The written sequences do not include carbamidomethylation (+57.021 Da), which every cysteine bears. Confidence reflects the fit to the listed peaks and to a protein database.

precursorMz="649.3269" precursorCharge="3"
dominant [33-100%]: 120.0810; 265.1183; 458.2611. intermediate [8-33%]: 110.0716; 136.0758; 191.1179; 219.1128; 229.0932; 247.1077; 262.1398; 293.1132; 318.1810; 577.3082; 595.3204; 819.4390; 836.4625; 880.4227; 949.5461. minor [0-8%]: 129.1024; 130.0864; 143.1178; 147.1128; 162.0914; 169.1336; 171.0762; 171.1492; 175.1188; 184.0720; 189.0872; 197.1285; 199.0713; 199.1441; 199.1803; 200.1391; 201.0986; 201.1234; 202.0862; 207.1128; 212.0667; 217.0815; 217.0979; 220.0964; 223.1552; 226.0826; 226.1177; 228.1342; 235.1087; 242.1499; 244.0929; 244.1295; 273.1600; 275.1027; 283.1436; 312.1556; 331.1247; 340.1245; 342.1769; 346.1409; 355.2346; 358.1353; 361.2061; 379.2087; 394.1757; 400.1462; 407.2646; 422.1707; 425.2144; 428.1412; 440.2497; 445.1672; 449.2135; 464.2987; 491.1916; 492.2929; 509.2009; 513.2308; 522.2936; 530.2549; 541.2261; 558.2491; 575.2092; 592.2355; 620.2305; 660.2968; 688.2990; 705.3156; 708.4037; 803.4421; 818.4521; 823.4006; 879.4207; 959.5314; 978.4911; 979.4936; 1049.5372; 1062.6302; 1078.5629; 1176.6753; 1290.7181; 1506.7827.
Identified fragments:
147.1128 → y1
262.1398 → y2
361.2061 → y3
458.2611 → y4
595.3204 → y5
708.4037 → y6
836.4625 → y7
949.5461 → y8
1062.6302 → y9
1176.6753 → y10
1290.7181 → y11
1506.7827 → y13
293.1132 → b2
129.1024 → y1-H2O
130.0864 → y1-NH3
244.1295 → y2-H2O
440.2497 → y4-H2O
577.3082 → y5-H2O
818.4521 → y7-H2O
819.4390 → y7-NH3
275.1027 → b2-H2O
422.1707 → b3-H2O
509.2009 → b4-H2O
265.1183 → a2
169.1336 → int. PV-CO
189.0872 → int. SE-CO
197.1285 → int. PV
199.0713 → int. SE-H2O
200.1391 → int. NI-CO
201.0986 → int. NN-CO
207.1128 → int. FS-CO
217.0815 → int. SE
217.0979 → int. FS-H2O
226.0826 → int. EN-H2O
228.1342 → int. NI
229.0932 → int. NN
235.1087 → int. FS
242.1499 → int. LQ
244.0929 → int. EN
312.1556 → int. PVD
331.1247 → int. SEN
340.1245 → int. ENN-H2O
342.1769 → int. NNI
355.2346 → int. ILQ
358.1353 → int. ENN
379.2087 → int. QLH
445.1672 → int. SENN
449.2135 → int. HPVD
492.2929 → int. LQLH
110.0716 → imm. H
120.0810 → imm. F
136.0758 → imm. Y
ID: EYFSENNILQLHPVDK - 99%
PTMs: none | Formula: C88H132N22O28 | Intensity explained: 72% | Bond coverage: 13 of 15 | Organism: Spodoptera frugiperda

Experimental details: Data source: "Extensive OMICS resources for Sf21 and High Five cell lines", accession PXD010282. Organisms in this study: Spodoptera frugiperda and Trichoplusia ni. Recorded for this sample: strain: Sf21; material: cells; extract: tryptic peptides, high pH reversed-phase prefractionated; method: MaxQuant Andromeda peak list, HCD FTMS. Protease for the digest: trypsin. Note that fragments of known charge are reported as if singly charged.